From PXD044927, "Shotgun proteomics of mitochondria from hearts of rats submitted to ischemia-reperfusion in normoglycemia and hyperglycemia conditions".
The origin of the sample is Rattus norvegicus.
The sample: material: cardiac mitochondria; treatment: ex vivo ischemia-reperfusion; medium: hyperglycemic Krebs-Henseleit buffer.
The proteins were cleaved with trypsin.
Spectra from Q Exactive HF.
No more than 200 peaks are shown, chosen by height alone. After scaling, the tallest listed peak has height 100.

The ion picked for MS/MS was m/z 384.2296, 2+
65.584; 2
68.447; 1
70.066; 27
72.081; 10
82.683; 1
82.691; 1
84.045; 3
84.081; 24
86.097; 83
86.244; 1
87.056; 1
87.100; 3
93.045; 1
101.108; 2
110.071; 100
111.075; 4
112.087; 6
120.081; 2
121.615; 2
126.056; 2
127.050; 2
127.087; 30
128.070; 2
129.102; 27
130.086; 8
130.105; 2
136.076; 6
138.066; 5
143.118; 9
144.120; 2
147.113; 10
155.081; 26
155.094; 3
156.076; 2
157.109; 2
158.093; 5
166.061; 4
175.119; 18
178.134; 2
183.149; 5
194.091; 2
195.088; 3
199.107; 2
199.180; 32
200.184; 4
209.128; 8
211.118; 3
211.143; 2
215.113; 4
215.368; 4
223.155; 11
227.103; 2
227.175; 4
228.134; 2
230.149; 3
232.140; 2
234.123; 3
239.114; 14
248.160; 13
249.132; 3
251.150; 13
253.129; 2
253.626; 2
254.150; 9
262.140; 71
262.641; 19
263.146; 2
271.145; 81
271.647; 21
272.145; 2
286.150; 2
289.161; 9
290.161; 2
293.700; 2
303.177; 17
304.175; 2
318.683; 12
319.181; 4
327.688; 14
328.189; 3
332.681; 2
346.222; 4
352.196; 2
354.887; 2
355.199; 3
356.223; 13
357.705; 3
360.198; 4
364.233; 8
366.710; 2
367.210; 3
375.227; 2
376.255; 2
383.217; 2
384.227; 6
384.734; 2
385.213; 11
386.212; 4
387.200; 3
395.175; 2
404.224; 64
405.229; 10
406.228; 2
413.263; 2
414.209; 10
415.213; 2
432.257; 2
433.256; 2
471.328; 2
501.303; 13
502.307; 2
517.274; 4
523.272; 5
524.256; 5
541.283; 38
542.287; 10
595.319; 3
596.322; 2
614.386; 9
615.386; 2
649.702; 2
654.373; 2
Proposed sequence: LLHTAGR, 98%
PTMs: none
Molecular formula: C33H58N12O9
Calculated monoisotopic mass: 766.4450 Da
Error: -0.4 ppm
Intensity explained: 64%
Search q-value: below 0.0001
Neutral mass: 766.445 Da
Order taken from the database: none
Peak identities: 86.097 = Imm-L/I, 87.100 = Imm-L/I iso1, 110.071 = Imm-H, 111.075 = Imm-H iso1, 112.087 = Imm-R-NH3, 157.109 = y1-H2O, 158.093 = y1-NH3, 175.119 = y1, 199.180 = a2, 200.184 = a2 iso1, 211.118 = int. HT-CO, 215.113 = y2-NH3, 223.155 = int. LH-CO, 227.175 = b2, 232.140 = y2, 239.114 = int. HT, 251.150 = int. LH, 262.140 = y5-H2O^2, 262.641 = y5-H2O^2 iso1, 263.146 = y5-H2O^2 iso2, 271.145 = y5^2, 271.647 = y5^2 iso1, 286.150 = y3-NH3, 303.177 = y3, 318.683 = y6-H2O^2, 319.181 = y6-H2O^2 iso1, 327.688 = y6^2, 328.189 = y6^2 iso1, 346.222 = b3-H2O, 352.196 = int. LHT, 364.233 = b3, 375.227 = p-H2O^2, 384.227 = p^2, 386.212 = y4-H2O, 387.200 = y4-NH3, 404.224 = y4, 405.229 = y4 iso1, 523.272 = y5-H2O, 524.256 = y5-NH3, 541.283 = y5, 542.287 = y5 iso1, 654.373 = y6